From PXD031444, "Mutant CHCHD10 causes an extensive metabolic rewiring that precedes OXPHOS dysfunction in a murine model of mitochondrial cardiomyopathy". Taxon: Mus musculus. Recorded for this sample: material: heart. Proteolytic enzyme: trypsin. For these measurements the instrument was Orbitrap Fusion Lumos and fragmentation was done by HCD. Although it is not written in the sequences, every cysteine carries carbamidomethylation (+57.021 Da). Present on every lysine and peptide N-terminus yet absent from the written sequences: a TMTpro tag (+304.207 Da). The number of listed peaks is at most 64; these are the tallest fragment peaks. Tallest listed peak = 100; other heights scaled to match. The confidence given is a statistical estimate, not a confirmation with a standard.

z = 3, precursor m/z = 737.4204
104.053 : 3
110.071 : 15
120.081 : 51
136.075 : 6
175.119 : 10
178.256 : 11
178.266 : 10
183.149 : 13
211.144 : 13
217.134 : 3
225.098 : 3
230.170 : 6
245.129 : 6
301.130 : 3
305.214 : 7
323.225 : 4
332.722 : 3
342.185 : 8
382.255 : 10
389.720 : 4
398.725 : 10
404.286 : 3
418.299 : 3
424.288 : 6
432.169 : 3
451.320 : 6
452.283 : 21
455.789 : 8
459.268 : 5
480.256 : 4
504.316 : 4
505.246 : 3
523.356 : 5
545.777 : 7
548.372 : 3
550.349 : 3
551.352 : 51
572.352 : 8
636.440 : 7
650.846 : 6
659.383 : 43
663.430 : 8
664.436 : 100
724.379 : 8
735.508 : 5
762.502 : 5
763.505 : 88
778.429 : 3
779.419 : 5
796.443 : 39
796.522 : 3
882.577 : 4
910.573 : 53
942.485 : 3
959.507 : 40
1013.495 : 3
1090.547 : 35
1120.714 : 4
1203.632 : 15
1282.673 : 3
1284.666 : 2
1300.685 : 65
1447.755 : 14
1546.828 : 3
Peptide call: FVLVFPLMYHSLNGIR
Certainty: secure
Alternative assignments: none
Modifications: only the fixed ones
Calculated mass: 2209.2406 Da
Precursor mass error: -0.6 ppm
Explained intensity: 89%
Bonds covered: 13 of 15
Protein match: Succinate dehydrogenase cytochrome b560 subunit, mitochondrial (Sdhc, Q9CZB0)
Residues: 118-133
Species: Mus musculus
Order not shown by the fragments: N13-I15
Interpreted peaks:
* 104.053 = imm M
* 110.071 = imm H
* 120.081 = imm F
* 136.075 = imm Y
* 175.119 = y1
* 183.149 = PL-CO internal
* 211.144 = PL internal
* 217.134 = FP-CO internal
* 225.098 = HS internal
* 245.129 = FP internal
* 301.130 = YH internal
* 305.214 = whole tag
* 342.185 = PLM internal
* 389.720 = y7-H2O 2+
* 398.725 = y7 2+
* 424.288 = a1
* 432.169 = MYH internal
* 452.283 = b1
* 459.268 = y4
* 480.256 = y8 2+
* 505.246 = PLMY internal
* 523.356 = a2
* 545.777 = y9 2+
* 551.352 = b2
* 572.352 = y5
* 636.440 = a3
* 650.846 = y11 2+
* 659.383 = y6
* 664.436 = b3
* 724.379 = y12 2+
* 735.508 = a4
* 763.505 = b4
* 778.429 = y7-H2O
* 779.419 = y7-NH3
* 796.443 = y7
* 882.577 = a5
* 910.573 = b5
* 942.485 = y8-NH3
* 959.507 = y8
* 1090.547 = y9
* 1120.714 = b7
* 1203.632 = y10
* 1282.673 = y11-H2O
* 1300.685 = y11
* 1447.755 = y12
* 1546.828 = y13